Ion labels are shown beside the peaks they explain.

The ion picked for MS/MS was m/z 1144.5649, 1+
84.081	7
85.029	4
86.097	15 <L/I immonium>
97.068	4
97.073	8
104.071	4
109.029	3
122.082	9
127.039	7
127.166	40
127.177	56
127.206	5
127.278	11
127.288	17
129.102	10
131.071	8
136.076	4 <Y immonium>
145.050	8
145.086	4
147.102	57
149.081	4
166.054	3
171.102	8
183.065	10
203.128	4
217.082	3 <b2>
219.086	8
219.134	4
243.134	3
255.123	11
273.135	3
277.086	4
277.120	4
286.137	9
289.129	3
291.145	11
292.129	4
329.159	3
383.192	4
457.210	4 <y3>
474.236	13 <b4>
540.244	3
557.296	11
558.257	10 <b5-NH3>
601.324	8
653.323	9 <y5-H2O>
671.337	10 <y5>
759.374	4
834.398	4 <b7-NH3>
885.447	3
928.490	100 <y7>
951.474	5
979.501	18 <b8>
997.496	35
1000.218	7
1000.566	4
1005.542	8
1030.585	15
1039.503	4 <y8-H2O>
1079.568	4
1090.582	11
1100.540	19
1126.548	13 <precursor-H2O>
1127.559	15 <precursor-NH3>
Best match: SETRTIYQF
Reliability: near certain, 98%
Mods: none; Chemical formula: C51H77N13O17; Calculated monoisotopic mass: 1143.5560 Da; Intensity explained: 31%; Backbone bonds with an ion: 4 of 8; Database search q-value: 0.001; Protein: Tyrosine-protein phosphatase non-receptor type 22 (PTPN22, Q9Y2R2); Observed mass: 1143.558 Da; Order not fixed by the main ion series: S1-E2, T3-R4, T5-I6, Y7-Q8

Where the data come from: Organism(s): Homo sapiens. Conditions of this sample: strain: HMy2.C1R transfected with HLA-B*40:02; material: B lymphoblastoid cells; extract: HLA class I-bound peptides (W6/32 immunoaffinity, acid elution). Which protease was used? None; the peptides were measured undigested. The instrument was Q Exactive, and the fragmentation method was HCD.